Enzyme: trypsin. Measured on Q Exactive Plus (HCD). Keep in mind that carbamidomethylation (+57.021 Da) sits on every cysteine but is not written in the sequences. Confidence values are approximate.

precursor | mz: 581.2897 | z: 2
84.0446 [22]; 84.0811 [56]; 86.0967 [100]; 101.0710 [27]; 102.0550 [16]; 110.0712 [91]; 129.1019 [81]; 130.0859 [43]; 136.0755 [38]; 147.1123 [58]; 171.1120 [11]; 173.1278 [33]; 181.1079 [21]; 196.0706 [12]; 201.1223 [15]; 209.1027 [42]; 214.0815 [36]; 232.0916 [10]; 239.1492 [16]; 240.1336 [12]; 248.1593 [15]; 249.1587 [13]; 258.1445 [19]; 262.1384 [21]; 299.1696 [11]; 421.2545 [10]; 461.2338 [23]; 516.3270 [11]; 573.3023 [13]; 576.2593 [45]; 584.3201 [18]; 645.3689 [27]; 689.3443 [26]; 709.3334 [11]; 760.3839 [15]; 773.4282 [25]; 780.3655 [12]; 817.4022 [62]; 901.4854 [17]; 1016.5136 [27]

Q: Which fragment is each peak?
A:
84.0446  E-H2O immonium
84.0811  K-NH3 immonium
86.0967  L/I immonium
101.0710  Q immonium
102.0550  E immonium
129.1019  y(1)-H2O
130.0859  y(1)-NH3
147.1123  y(1)
214.0815  b(3)-H2O
232.0916  b(3)
258.1445  y(2)-NH3
461.2338  y(4)
576.2593  y(5)
689.3443  y(6)
760.3839  y(7)
817.4022  y(8)

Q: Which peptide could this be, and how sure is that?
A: GSSLGALN[Deamidated]GEQK
ID confidence: 0.99
Next best: none close